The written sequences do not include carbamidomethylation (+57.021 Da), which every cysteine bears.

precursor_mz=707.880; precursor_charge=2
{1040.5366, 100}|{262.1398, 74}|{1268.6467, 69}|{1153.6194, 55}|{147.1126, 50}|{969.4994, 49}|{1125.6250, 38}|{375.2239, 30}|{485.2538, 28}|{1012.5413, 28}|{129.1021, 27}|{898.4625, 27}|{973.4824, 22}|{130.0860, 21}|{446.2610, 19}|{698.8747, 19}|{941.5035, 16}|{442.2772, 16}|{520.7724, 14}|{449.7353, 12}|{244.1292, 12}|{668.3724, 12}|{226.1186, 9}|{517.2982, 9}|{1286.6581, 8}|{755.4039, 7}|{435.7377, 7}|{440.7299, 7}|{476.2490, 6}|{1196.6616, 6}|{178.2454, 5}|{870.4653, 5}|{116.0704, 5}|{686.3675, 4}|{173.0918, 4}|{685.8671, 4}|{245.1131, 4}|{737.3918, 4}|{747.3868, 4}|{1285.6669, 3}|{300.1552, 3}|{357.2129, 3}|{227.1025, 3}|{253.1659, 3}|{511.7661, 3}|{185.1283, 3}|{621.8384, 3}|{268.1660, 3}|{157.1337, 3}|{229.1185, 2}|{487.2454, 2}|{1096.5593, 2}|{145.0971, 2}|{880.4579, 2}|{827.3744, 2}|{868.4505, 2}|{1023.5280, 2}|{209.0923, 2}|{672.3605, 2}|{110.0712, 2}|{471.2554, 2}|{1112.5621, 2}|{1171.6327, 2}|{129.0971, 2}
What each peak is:
mz,ion
1040.5366,b10
262.1398,y2
1268.6467,b12
1153.6194,b11
147.1126,y1
969.4994,b9
1125.6250,a11
375.2239,y3
485.2538,b9 2+
1012.5413,a10
129.1021,y1-H2O
898.4625,b8
973.4824,y9
130.0860,y1-NH3
446.2610,y4
698.8747,prec-H2O 2+
941.5035,a9
442.2772,b4
520.7724,b10 2+
449.7353,b8 2+
244.1292,y2-H2O
668.3724,b6
517.2982,y5
755.4039,b7
440.7299,b8-H2O 2+
476.2490,b9-H2O 2+
870.4653,a8
173.0918,b2
245.1131,y2-NH3
737.3918,b7-H2O
747.3868,y7
300.1552,internal ALD
357.2129,y3-H2O
227.1025,internal PE
511.7661,b10-H2O 2+
185.1283,internal AL
621.8384,y11 2+
268.1660,b3-H2O
157.1337,internal AL-CO
229.1185,internal LD
487.2454,y9 2+
145.0971,a2
880.4579,b8-H2O
209.0923,internal PE-H2O
672.3605,y12 2+
1112.5621,y10-NH3
Putative peptide: ATLRPESE(me)AALDK
Confidence in the match: 0.90
PTMs: methylation on E8
Formula: C60H103N17O22
Monoisotopic mass: 1413.7464 Da
Backbone bonds with an ion: 10 of 12
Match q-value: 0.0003
Neutral mass: 1413.745 Da

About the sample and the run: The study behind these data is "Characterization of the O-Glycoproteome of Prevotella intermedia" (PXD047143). The origin of the sample is Prevotella intermedia ATCC 25611 = DSM 20706. Recorded for this sample: strain: ATCC 25611. Proteins were digested with trypsin. Instrument: Orbitrap Fusion Lumos.